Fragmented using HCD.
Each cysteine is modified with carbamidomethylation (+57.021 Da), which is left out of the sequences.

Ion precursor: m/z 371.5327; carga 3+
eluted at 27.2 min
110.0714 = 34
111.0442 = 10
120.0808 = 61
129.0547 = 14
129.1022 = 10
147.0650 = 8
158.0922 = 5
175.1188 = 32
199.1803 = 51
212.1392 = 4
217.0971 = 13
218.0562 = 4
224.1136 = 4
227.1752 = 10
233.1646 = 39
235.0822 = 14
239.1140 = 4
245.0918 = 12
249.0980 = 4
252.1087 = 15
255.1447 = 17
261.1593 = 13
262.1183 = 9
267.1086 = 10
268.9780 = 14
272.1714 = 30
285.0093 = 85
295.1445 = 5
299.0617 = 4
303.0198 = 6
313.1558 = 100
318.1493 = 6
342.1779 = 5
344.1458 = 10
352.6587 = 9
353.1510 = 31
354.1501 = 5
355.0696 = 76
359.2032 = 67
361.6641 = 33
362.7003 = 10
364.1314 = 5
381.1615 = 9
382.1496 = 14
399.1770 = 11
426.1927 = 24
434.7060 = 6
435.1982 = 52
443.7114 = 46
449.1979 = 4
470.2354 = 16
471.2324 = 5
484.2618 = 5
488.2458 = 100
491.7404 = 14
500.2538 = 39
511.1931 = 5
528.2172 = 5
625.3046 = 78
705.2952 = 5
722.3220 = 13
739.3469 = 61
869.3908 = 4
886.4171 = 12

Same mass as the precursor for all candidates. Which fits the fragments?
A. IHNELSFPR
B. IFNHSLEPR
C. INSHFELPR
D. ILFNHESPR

D, peptide ILFNHESPR.

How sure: very high
Annotated peaks: y1 at 175.1188 | y2 at 272.1714 | y3 at 359.2032 | y4 at 488.2458 | y5 at 625.3046 | y5++ at 313.1558 | y6 at 739.3469 | y7 at 886.4171 | y7++ at 443.7114 | y8++ at 500.2538 | b2 at 227.1752 | y1-NH3 at 158.0922 | y2-NH3 at 255.1447 | y3-NH3 at 342.1779 | y4-H2O at 470.2354 | y6-NH3 at 722.3220 | y6-NH3++ at 361.6641 | y7-NH3 at 869.3908 | y7-H2O++ at 434.7060 | y7-NH3++ at 435.1982 | y8-NH3++ at 491.7404 | a2 at 199.1803 | internal NH-CO at 224.1136 | internal LF-CO at 233.1646 | internal HE-CO at 239.1140 | internal HE-H2O at 249.0980 | internal NH at 252.1087 | internal LF at 261.1593 | internal FN at 262.1183 | internal HE at 267.1086 | internal FNH at 399.1770 | internal FNHE at 528.2172 | immonium H at 110.0714 | immonium F at 120.0808